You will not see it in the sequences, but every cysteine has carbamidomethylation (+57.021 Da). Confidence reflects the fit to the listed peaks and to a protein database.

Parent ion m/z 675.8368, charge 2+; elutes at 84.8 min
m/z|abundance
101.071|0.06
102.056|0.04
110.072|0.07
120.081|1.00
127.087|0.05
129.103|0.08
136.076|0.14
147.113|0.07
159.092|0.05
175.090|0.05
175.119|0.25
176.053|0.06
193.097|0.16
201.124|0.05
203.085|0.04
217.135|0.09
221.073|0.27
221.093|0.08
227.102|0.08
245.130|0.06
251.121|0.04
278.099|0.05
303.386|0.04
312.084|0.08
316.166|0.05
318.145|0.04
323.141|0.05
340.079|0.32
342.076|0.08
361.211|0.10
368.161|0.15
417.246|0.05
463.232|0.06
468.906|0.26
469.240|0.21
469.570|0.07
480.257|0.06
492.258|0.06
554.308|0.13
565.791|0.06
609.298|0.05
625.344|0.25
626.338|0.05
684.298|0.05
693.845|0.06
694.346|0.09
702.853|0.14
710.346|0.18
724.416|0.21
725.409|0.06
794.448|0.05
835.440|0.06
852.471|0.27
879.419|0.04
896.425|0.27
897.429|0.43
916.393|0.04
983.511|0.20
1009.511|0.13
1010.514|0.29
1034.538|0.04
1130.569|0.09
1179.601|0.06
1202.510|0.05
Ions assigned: immonium Q = 101.071; immonium E = 102.056; immonium H = 110.072; immonium F = 120.081; immonium Y = 136.076; y1 = 175.119; a2 = 193.097; b2-H2O = 203.085; b2 = 221.093; b3 = 368.161; y3 = 417.246; y8++ = 492.258; y4 = 554.308; y9++ = 565.791; y5 = 625.344; y6 = 724.416; y7-NH3 = 835.440; y7 = 852.471; y8 = 983.511; y9 = 1130.569
Sequence: GYFMQVAHLER - 99%
PTMs: none
Precursor error: +3.0 ppm
Bonds covered: 8 of 10
From protein: ATP-dependent RNA helicase DHX15 (DHX15, O43143)
Protein positions: 696-706
Stretches of unproven order: G1-Y2, L9-E10

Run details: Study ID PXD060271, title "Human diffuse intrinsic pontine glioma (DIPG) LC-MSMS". The sample comes from Homo sapiens. Digestion of the proteins employed trypsin. The instrument in this experiment was Q Exactive HF; ions were fragmented by HCD.